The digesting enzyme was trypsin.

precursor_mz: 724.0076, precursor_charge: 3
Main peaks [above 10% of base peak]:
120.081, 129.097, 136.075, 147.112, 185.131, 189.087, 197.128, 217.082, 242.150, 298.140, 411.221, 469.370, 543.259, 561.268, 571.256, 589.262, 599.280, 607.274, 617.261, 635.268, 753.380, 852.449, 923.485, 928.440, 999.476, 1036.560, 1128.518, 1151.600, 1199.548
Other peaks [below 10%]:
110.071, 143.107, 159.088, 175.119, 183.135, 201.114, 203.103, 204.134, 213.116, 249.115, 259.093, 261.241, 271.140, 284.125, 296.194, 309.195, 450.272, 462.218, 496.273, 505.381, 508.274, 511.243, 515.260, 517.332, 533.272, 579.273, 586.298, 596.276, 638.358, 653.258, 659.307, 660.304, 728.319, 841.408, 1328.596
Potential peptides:
1. SEIQAALEEAEASLEHEEGK: 50%
2. SELQAALEEAEASLEHEEGK: 50%
Measured neutral mass: 2169.001 Da
Explained peaks, assuming the first: 217.08 b2 | 999.48 y9 | 189.09 a2 | 1199.55 y11 | 928.44 y8 | 1128.52 y10 | 147.11 y1 | 599.28 y5 | 511.24 b5-H2O | 728.32 y6 | 1328.60 y12 | 110.07 imm H | 841.41 y7 | 462.22 y4 | 204.13 y2